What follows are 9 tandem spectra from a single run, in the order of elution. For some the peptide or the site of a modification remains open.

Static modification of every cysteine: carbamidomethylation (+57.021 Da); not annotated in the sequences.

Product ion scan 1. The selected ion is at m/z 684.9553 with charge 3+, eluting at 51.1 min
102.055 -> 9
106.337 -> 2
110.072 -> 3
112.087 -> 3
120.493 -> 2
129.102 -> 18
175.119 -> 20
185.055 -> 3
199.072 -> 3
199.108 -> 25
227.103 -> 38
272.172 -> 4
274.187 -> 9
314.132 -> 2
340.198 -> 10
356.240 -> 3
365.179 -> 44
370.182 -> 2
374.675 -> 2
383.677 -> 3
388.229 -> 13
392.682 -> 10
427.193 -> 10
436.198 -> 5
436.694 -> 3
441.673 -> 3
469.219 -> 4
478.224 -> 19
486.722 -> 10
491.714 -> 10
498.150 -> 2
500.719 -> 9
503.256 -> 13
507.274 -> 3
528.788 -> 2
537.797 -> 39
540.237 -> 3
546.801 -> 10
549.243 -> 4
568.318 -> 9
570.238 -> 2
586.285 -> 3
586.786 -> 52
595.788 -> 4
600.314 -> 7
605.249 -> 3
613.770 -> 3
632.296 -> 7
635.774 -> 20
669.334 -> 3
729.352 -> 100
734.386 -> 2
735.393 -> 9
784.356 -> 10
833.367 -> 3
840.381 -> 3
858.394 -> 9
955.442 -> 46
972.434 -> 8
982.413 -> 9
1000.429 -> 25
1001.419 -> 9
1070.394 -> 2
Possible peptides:
1. RKAEDS[Phospho]DSEPEPEDNVR - high
Modified residues: phosphorylation on S6
Formula: C78H126N25O38P
Calculated mass: 2051.8433 Da
Share of listed intensity explained: 61%
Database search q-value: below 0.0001
Assigned peaks: 729.35 y6, 955.44 y8, 365.18 y6^2, 227.10 EP internal, 1000.43 b9-H3PO4, 199.11 EP-CO internal, 175.12 y1, 478.22 y8^2, 503.26 y4, 388.23 y3, 392.68 b7-H3PO4^2, 784.36 b7-H3PO4, 858.39 y7, 500.72 b9-H3PO4^2, 274.19 y2, 102.06 imm E, 632.30 y5, 600.31 b5, 436.20 b8-H3PO4^2, 469.22 y8-H2O^2, 549.24 b10-H3PO4^2, 112.09 imm R-NH3, 669.33 b6-H3PO4, 840.38 y7-H2O, 441.67 b7^2, 613.77 b11-H3PO4^2, 356.24 b3, 314.13 SEP internal

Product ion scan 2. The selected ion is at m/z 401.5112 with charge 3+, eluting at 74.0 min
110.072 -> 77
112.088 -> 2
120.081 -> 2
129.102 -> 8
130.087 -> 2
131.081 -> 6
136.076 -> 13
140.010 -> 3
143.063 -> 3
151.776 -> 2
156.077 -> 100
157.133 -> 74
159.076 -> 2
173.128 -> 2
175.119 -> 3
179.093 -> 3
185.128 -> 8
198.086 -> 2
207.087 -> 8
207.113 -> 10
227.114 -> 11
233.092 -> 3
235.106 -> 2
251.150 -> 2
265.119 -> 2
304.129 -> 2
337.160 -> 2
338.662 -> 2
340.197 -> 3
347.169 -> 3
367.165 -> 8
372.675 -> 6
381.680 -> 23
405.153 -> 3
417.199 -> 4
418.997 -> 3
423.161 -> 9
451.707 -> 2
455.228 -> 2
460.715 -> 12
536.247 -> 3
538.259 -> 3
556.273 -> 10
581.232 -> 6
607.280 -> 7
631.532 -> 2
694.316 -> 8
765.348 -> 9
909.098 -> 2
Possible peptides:
1. ALSAS[Phospho]HTDLAH - high
Modified residues: phosphorylation on S5
Formula: C47H76N15O20P
Calculated mass: 1201.5129 Da
Share of listed intensity explained: 73%
Assigned peaks: 156.08 y1, 110.07 imm H, 157.13 a2, 381.68 y7-H3PO4^2, 460.72 y9-H3PO4^2, 227.11 y2, 556.27 y5, 765.35 b8-H3PO4, 423.16 b8-H2O^2, 185.13 b2, 131.08 SA-CO internal, 417.20 y8-H3PO4^2, 340.20 y3, 347.17 y6^2, 538.26 y5-H2O, 455.23 y4, 159.08 SA internal

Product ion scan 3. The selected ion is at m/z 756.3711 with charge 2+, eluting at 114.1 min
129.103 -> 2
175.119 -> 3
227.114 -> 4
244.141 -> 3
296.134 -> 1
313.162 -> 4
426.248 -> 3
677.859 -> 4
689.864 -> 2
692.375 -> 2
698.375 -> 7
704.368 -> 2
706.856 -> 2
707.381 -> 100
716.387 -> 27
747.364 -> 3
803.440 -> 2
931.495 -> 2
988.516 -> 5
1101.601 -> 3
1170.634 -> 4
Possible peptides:
1. SRS[Phospho]LGGAVGSVASGAR - fairly high
Modified residues: phosphorylation on S3
Formula: C57H103N22O24P
Calculated mass: 1510.7253 Da
Share of listed intensity explained: 72%
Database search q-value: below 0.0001
Assigned peaks: 707.38 parent-H3PO4^2, 988.52 y12, 227.11 b2-NH3, 313.16 b3-H3PO4, 747.36 parent-H2O^2, 1101.60 y13, 244.14 b2, 426.25 b4-H3PO4, 175.12 y1, 704.37 y8, 931.50 y11, 803.44 y9

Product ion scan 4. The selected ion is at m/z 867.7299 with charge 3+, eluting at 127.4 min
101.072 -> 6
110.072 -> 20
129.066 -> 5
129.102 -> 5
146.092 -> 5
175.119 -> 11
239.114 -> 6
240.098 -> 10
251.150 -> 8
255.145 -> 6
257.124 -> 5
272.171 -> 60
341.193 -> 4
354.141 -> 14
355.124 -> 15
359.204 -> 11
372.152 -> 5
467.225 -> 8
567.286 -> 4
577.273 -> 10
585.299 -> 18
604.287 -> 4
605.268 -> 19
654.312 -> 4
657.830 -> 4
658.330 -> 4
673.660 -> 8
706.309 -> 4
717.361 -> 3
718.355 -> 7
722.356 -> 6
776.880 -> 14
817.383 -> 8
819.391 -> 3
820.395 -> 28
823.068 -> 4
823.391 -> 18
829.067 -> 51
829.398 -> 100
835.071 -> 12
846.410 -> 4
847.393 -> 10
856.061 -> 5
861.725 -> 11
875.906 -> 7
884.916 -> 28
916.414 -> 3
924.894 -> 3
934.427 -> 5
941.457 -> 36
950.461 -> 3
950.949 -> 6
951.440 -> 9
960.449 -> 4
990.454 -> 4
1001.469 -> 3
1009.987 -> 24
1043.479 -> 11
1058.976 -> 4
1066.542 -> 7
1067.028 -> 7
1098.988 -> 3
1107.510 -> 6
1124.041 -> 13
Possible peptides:
1. QQDLHLESPQRQPEYS[Phospho]PESPR - high
Modified residues: phosphorylation on S16
Formula: C107H166N33O41P
Calculated mass: 2600.1657 Da
Share of listed intensity explained: 63%
Assigned peaks: 272.17 y2, 941.46 y16-H3PO4^2, 820.40 y14-H3PO4^2, 884.92 y15-H3PO4^2, 1009.99 y17-H3PO4^2, 110.07 imm H, 605.27 b5-NH3, 585.30 y5, 355.12 b3-NH3, 776.88 y13-H3PO4^2, 354.14 b3-H2O, 1124.04 y19-H3PO4^2, 835.07 parent-H3PO4^3, 359.20 y3, 175.12 y1, 1043.48 y9-H3PO4, 861.73 parent-H2O^3, 240.10 b2-NH3, 847.39 b7-NH3, 467.23 b4-H2O, 817.38 y7-H3PO4, 251.15 LH internal, 718.36 b6-NH3, 101.07 a1, 255.15 y2-NH3, 722.36 b12-NH3^2, 239.11 b2-H2O, 257.12 b2, 372.15 b3, 934.43 b8-NH3, 990.45 y16^2, 604.29 b5-H2O, 846.41 b7-H2O, 658.33 b11-H2O^2 M+1, 567.29 y5-H2O, 341.19 y3-H2O, 1058.98 y17^2, 657.83 b11-H2O^2, 717.36 b6-H2O, 924.89 y15-H2O^2

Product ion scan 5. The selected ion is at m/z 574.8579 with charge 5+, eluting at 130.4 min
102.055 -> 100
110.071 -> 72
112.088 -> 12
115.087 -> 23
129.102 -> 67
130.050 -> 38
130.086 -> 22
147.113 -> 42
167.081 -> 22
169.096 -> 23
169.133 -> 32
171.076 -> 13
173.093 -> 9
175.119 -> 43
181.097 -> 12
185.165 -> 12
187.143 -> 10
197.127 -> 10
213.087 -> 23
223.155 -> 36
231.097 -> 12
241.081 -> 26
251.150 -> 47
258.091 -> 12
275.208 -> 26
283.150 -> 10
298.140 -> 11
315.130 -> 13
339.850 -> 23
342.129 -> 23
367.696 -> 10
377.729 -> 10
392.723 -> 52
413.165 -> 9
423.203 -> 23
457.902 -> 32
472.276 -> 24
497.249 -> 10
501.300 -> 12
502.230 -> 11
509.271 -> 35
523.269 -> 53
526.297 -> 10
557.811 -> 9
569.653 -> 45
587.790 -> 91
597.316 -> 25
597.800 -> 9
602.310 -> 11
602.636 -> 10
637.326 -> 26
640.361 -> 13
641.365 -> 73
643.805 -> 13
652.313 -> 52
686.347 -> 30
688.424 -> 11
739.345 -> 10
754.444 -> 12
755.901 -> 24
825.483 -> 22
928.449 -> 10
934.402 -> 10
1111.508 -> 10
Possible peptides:
1. HIKEEPLS[Phospho]EEEPCTSTAIAS[Phospho]PEKK - high
Modified residues: phosphorylation on S8 and phosphorylation on S20
Formula: C115H190N30O49P2S
Calculated mass: 2869.2494 Da
Share of listed intensity explained: 52%
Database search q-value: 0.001
Assigned peaks: 102.06 imm E, 587.79 b10-H3PO4^2, 641.37 y6-H3PO4, 110.07 imm H, 129.10 y1-H2O, 523.27 b9-H3PO4^2, 652.31 b11-H3PO4^2, 251.15 b2, 147.11 y1, 223.16 a2, 686.35 y13-H3PO4^2, 637.33 b5, 275.21 y2, 130.09 y1-NH3, 825.48 y8-H3PO4, 754.44 y7-H3PO4, 501.30 y4, 258.09 PC internal, 367.70 b6^2, 739.35 y6, 377.73 y7-H3PO4^2, 597.80 y11-H2O^2, 557.81 y11-H3PO4^2, 173.09 TA internal

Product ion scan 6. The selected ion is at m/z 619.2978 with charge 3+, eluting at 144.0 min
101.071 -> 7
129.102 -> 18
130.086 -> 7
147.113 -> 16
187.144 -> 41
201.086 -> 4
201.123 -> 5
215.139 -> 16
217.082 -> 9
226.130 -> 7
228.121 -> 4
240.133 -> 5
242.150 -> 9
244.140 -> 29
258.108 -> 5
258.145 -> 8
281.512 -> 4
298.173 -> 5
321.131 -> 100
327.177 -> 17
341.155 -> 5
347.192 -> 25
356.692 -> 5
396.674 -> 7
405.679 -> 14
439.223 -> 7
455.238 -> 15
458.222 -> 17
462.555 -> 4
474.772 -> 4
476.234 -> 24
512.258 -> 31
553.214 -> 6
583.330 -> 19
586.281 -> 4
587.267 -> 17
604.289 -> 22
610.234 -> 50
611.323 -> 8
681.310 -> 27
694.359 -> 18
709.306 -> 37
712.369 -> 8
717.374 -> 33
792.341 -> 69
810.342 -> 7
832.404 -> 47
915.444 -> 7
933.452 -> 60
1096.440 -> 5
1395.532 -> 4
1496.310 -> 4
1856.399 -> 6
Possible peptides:
1. RST[Phospho]QGVTLTDLQEAEK - low
2. RS[Phospho]TQGVTLTDLQEAEK - low
Assigned peaks for the first candidate: 792.34 b7-H2O, 933.45 y8, 610.23 b5, 832.40 y7, 187.14 TL-CO internal, 709.31 b6, 717.37 y6, 512.26 b5-H3PO4, 244.14 b2, 681.31 a6, 347.19 y3, 476.23 y4, 604.29 y5, 129.10 y1-H2O, 587.27 y5-NH3, 327.18 b3-H3PO4, 458.22 y4-H2O, 215.14 TL internal, 147.11 y1, 455.24 b4-H3PO4, 405.68 b7^2, 242.15 LQ internal, 217.08 TD internal, 712.37 b7-H3PO4, 611.32 b6-H3PO4, 258.15 y2-H2O, 101.07 imm Q, 226.13 b2-H2O, 130.09 y1-NH3, 396.67 b7-H2O^2, 915.44 y8-H2O, 553.21 b4, 201.12 VT internal, 356.69 b7-H3PO4^2, 258.11 QE internal, 586.28 y5-H2O, 228.12 b4-H3PO4^2, 201.09 EA internal

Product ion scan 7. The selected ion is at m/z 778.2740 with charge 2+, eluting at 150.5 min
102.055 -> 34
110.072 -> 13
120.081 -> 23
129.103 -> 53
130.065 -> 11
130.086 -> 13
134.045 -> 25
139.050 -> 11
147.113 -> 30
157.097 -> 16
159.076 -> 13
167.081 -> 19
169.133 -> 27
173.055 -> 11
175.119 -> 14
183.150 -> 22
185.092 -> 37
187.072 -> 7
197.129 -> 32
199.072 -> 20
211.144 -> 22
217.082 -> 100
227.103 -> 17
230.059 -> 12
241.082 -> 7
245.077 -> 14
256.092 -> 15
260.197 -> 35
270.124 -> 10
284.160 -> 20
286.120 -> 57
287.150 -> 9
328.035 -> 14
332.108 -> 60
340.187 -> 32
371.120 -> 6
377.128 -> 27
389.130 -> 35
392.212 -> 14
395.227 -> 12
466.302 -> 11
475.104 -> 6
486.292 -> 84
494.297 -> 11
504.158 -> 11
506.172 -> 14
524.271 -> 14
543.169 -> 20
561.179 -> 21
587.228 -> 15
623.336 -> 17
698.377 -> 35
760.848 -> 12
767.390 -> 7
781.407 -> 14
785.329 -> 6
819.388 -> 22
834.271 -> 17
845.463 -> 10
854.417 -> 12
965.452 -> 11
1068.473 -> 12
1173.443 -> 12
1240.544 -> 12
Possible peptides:
1. S[Phospho]CFESS[Phospho]PDPELK - fairly high
2. S[Phospho]CFES[Phospho]SPDPELK - very low
Modified residues: phosphorylation on S1 and phosphorylation on S6
Formula: C59H92N14O29P2S
Calculated mass: 1554.5351 Da
Share of listed intensity explained: 32%
Assigned peaks for the first candidate: 486.29 y4, 129.10 y1-H2O, 260.20 y2, 698.38 y6, 102.06 imm E, 340.19 PEL internal, 147.11 y1, 377.13 b3-H3PO4, 120.08 imm F, 328.04 b2, 506.17 b4-H3PO4, 130.09 y1-NH3, 854.42 y8-H3PO4, 230.06 b2-H3PO4, 767.39 y7-H3PO4, 475.10 b3

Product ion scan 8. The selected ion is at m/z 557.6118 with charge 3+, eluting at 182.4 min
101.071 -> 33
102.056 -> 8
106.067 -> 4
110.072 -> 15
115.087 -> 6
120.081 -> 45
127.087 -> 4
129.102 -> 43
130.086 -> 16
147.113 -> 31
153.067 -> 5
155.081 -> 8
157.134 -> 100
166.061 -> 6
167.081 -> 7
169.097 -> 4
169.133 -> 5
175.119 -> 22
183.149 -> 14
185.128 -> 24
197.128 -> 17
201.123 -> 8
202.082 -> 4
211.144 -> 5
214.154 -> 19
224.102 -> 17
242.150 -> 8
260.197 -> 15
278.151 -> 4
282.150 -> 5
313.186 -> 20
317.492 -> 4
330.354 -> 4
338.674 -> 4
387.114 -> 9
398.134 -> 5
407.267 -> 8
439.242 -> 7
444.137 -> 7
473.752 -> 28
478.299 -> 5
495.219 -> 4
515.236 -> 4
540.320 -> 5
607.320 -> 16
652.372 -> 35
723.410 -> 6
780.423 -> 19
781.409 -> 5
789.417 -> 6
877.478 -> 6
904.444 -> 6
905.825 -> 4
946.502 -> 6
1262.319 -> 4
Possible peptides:
1. ALQLSNS[Phospho]PGASSAFLK - high
Modified residues: phosphorylation on S7
Formula: C70H116N19O26P
Calculated mass: 1669.8077 Da
Share of listed intensity explained: 68%
Assigned peaks: 157.13 a2, 120.08 imm F, 129.10 y1-H2O, 652.37 y6, 101.07 imm Q, 147.11 y1, 473.75 y10-H3PO4^2, 185.13 b2, 313.19 b3, 780.42 y8, 214.15 LQ-CO internal, 130.09 y1-NH3, 260.20 y2, 155.08 PG internal, 242.15 LQ internal, 407.27 y3, 201.12 LS internal, 439.24 y9^2, 877.48 y9, 723.41 y7, 946.50 y10-H3PO4, 478.30 y4, 202.08 SN internal, 127.09 PG-CO internal

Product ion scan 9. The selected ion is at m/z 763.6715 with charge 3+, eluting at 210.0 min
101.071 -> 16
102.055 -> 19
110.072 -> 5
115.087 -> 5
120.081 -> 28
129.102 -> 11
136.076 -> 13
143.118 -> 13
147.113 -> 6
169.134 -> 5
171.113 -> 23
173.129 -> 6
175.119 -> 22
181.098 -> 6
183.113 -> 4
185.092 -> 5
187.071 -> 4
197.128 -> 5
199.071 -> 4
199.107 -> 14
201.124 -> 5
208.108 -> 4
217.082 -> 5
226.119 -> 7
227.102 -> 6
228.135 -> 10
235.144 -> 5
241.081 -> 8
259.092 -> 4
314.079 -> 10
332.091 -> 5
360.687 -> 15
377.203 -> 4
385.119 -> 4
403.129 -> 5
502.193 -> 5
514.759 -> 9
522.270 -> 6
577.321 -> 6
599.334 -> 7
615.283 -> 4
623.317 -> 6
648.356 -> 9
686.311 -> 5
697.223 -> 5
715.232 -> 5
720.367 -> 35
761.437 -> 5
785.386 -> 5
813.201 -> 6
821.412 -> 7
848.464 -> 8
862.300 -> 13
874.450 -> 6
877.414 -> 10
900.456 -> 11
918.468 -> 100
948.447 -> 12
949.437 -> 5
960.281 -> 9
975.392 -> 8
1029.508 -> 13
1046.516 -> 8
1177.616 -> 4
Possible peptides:
1. VYS[Phospho]S[Phospho]SEFLAVQPTPTFAER - very low
2. VYSS[Phospho]S[Phospho]EFLAVQPTPTFAER - very low
3. VYS[Phospho]SS[Phospho]EFLAVQPTPTFAER - very low
4. VY[Phospho]SSS[Phospho]EFLAVQPTPTFAER - very low
Assigned peaks for the first candidate: 918.47 y8, 720.37 y6, 120.08 imm F, 171.11 AV internal, 175.12 y1, 102.06 imm E, 101.07 imm Q, 360.69 y6^2, 199.11 PT internal, 143.12 AV-CO internal, 136.08 imm Y, 862.30 b7-H3PO4, 1029.51 y9-NH3, 900.46 y8-H2O, 228.14 VQ internal, 514.76 y9-H2O^2, 960.28 b7, 975.39 b8-H3PO4, 1046.52 y9, 821.41 y7, 226.12 QP internal, 181.10 PT-H2O internal, 813.20 b6, 623.32 y5, 522.27 y4, 235.14 a2, 715.23 b6-H3PO4, 217.08 SE internal, 199.07 SE-H2O internal

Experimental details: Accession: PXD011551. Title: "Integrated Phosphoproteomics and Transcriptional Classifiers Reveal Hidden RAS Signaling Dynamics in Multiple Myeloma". This sample is of Homo sapiens origin. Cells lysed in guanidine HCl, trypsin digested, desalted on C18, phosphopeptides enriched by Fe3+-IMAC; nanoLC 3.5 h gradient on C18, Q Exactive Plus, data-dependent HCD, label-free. The sample: health: multiple myeloma; strain: AMO-1; extract: phosphopeptide enrichment (Fe3+-IMAC). The proteins underwent trypsin digestion. The measurements used Q Exactive Plus as the mass spectrometer and HCD for fragmentation.